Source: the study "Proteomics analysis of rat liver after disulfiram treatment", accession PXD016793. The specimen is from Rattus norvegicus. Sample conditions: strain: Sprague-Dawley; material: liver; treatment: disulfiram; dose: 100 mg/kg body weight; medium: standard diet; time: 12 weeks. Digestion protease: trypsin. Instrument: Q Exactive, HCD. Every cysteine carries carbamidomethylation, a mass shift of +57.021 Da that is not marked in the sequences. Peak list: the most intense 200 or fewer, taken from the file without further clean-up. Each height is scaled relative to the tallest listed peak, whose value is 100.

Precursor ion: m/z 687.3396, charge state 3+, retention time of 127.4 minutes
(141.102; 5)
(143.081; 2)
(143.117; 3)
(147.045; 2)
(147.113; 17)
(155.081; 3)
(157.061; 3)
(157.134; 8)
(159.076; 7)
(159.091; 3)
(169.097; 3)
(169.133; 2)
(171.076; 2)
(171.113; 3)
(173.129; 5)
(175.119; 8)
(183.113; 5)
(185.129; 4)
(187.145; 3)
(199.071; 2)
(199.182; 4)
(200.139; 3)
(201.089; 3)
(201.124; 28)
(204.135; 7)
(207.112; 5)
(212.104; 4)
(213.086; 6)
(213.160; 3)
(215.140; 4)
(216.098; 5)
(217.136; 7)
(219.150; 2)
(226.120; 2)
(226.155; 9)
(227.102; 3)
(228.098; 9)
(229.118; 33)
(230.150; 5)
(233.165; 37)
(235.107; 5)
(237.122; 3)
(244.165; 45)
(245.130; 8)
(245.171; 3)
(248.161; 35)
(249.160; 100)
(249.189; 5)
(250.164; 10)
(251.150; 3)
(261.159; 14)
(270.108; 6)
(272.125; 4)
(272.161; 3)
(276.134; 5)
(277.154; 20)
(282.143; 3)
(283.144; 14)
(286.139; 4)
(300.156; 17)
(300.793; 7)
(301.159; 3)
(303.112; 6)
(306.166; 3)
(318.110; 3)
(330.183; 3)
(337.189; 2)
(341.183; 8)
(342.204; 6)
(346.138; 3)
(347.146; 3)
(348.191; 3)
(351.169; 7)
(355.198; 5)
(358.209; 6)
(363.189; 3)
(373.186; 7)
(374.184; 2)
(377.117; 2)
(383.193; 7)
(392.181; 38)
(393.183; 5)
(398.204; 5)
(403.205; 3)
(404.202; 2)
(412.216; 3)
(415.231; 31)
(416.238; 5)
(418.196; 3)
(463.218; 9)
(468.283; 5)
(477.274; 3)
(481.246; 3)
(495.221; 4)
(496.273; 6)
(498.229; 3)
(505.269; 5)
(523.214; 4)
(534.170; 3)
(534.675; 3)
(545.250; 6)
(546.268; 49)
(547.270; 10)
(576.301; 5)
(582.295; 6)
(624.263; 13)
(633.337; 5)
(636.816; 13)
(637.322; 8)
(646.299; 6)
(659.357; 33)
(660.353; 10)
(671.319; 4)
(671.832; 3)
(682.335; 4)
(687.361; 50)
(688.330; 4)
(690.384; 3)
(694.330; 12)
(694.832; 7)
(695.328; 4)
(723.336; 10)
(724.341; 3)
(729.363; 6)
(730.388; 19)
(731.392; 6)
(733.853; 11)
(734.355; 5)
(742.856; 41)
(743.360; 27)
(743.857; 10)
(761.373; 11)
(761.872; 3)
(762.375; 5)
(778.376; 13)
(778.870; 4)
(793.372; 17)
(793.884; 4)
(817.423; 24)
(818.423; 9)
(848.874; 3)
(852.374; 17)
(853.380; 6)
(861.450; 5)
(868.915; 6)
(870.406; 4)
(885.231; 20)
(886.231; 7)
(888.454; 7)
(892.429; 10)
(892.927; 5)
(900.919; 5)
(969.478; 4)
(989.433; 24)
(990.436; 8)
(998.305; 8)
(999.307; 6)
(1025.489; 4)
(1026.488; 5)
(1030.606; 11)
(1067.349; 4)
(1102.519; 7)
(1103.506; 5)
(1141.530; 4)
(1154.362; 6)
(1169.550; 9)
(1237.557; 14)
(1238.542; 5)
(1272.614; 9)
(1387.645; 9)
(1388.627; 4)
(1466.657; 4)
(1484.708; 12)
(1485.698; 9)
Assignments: 147.11 is y1; 230.15 is y2-H2O; 248.16 is y2; 249.16 is a2; 250.16 is a2 iso1; 270.11 is internal-PN(deam)G; 277.15 is b2; 286.14 is internal-N(deam)GL; 300.16 is internal-DLA; 301.16 is internal-DLA iso1; 342.20 is internal-IDL; 363.19 is y3; 383.19 is internal-PN(deam)GL; 392.18 is b3; 393.18 is b3 iso1; 477.27 is a4; 495.22 is y8++; 496.27 is internal-PN(deam)GLL; 505.27 is b4; 523.21 is y4; 576.30 is b5; 624.26 is y5; 633.34 is internal-PN(deam)GLLH; 636.82 is y11++; 637.32 is y11++ iso1; 694.33 is y12++; 694.83 is y12++ iso1; 695.33 is y12++ iso2; 723.34 is y6; 724.34 is y6 iso1; 733.85 is y13-H2O++; 734.36 is y13-H2O++ iso1; 742.86 is y13++; 743.36 is y13++ iso1; 743.86 is y13++ iso2; 778.38 is y14++; 852.37 is y7; 853.38 is y7 iso1; 892.43 is y16++; 892.93 is y16++ iso1; 989.43 is y8; 990.44 is y8 iso1; 1102.52 is y9; 1272.61 is y11; 1387.65 is y12; 1484.71 is y13
Potential peptides:
1. YIDLAPN(deam)GLLHEVTCDTK | confident
Mods: deamidation on N7 | Molecular formula: C90H142N22O31S | Theoretical neutral mass: 2058.9932 Da | Error: +1.8 ppm | Share of listed intensity explained: 38% | Cleavages seen: 15 of 17 | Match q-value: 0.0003 | Order not shown by the fragments: Y1-I2, G8-L9